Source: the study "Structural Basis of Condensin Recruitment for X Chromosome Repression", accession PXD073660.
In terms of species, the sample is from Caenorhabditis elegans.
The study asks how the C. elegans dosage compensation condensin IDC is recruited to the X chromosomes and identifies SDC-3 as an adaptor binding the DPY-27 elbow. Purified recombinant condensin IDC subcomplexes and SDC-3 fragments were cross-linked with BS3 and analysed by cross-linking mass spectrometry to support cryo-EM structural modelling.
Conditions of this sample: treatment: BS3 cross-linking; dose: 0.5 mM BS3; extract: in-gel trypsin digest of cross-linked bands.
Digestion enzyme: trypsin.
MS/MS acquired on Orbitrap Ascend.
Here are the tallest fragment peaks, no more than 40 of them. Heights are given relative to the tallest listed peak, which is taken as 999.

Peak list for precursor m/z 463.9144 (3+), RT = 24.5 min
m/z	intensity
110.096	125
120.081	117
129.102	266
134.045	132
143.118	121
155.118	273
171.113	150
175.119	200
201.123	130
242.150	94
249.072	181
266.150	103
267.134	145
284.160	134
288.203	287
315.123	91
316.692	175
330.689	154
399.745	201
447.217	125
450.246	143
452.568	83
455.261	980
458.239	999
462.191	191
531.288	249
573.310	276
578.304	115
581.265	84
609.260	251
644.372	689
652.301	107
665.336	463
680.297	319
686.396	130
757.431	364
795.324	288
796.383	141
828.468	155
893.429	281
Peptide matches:
* [+26.0157]-KDVKPMSQQFR	0.60
Fragment annotation:
immonium F: 120.081
b1: 155.118
y1: 175.119
a2: 242.150
y7++: 447.217
y3: 450.246
p-NH3+++: 458.239
y4: 578.304
y5: 665.336
y6: 796.383
y7: 893.429